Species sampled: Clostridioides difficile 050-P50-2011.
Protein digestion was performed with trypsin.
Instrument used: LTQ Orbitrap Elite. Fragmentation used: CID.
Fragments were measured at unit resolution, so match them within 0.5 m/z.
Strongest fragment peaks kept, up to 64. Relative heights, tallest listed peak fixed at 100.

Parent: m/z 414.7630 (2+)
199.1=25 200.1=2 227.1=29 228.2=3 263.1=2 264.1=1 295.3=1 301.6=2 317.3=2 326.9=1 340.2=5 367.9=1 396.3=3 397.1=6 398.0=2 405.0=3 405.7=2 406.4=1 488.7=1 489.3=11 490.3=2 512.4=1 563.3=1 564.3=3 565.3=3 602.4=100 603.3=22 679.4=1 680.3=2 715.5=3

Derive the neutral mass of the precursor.
Neutral mass = 2 × (m/z − 1.00728) = 827.511 Da.

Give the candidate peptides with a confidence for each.
IIIGDIGK, probability 0.98

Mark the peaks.
a2 199.1, b2 227.1, b3 340.2, b4 397.1, b4 isotope 398.0, y5 489.3, y5 isotope 490.3, y6 602.4, y6 isotope 603.3, y7 715.5

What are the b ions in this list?
b2, b3 and b4.